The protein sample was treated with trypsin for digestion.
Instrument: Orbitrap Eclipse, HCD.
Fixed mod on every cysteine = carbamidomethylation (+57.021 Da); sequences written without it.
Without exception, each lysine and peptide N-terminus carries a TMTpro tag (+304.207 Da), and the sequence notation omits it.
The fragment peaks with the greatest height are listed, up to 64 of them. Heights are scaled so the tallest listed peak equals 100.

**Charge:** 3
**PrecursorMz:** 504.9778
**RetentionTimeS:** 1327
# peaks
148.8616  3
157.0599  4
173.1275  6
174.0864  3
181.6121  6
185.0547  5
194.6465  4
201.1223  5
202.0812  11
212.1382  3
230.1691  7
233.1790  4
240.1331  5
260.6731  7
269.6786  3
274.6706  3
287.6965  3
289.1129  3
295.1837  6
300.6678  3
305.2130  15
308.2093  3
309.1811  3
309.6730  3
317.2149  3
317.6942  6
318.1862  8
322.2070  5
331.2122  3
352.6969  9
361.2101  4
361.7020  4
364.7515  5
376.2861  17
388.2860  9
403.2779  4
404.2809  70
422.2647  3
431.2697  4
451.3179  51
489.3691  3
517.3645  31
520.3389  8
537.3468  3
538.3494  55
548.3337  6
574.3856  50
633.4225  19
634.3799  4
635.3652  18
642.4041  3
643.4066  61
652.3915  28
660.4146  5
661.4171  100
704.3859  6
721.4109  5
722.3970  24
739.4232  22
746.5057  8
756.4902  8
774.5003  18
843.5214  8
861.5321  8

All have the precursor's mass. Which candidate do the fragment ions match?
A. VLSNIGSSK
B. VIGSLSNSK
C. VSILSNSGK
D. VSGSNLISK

Answer: B (VIGSLSNSK).

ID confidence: 99%
Peak identities: 451.3179 y1, 538.3494 y2, 269.6786 y2++, 652.3915 y3, 739.4232 y4, 404.2809 b1, 517.3645 b2, 574.3856 b3, 661.4171 b4, 774.5003 b5, 861.5321 b6, 520.3389 y2-H2O, 260.6731 y2-H2O++, 634.3799 y3-H2O, 635.3652 y3-NH3, 317.6942 y3-H2O++, 318.1862 y3-NH3++, 721.4109 y4-H2O, 722.3970 y4-NH3, 361.2101 y4-H2O++, 361.7020 y4-NH3++, 643.4066 b4-H2O, 756.4902 b5-H2O, 843.5214 b6-H2O, 376.2861 a1, 489.3691 a2, 633.4225 a4, 746.5057 a5, 173.1275 int(SL-CO), 174.0864 int(SN-CO), 201.1223 int(SL), 202.0812 int(SN), 289.1129 int(SNS), 305.2130 intact tag